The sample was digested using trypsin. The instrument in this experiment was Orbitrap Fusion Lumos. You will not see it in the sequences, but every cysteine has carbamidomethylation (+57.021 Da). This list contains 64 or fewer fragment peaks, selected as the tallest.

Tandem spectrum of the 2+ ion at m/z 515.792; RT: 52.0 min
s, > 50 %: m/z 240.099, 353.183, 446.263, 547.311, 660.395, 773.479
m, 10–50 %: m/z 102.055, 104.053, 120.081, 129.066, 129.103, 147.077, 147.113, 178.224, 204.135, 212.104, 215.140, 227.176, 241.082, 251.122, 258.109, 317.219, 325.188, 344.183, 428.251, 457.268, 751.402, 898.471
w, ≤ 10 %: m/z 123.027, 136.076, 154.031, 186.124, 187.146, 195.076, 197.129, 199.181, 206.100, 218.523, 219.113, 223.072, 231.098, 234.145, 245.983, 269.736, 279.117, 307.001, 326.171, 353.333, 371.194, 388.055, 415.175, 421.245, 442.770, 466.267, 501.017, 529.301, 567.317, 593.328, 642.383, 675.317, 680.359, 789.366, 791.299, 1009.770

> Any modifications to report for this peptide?
No modification to report.

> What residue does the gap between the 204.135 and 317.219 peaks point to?
The gap amounts to 113.084; the matching residue is leucine or isoleucine (L/I) at residue mass 113.084.

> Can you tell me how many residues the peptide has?
The peptide is 9 residues long.

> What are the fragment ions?
147.113: y1 | 204.135: y2 | 317.219: y3 | 446.263: y4 | 547.311: y5 | 660.395: y6 | 773.479: y7 | 258.109: b2 | 371.194: b3 | 129.103: y1-H2O | 186.124: y2-H2O | 428.251: y4-H2O | 529.301: y5-H2O | 642.383: y6-H2O | 240.099: b2-H2O | 241.082: b2-NH3 | 353.183: b3-H2O | 466.267: b4-H2O | 567.317: b5-H2O | 102.055: a1 | 187.146: LT-CO internal | 197.129: LT-H2O internal | 199.181: LL-CO internal | 215.140: LT internal | 227.176: LL internal | 231.098: TE internal | 326.171: LTE-H2O internal | 344.183: LTE internal | 457.268: LLTE internal

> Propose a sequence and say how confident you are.
1. EQLLTELGK (99%)
Apparently also in the isolation window: MFASFPTTK [z=2] - 279.117: b2 | 593.328: y5 | 680.359: y6 | 751.402: y7 | 898.471: y8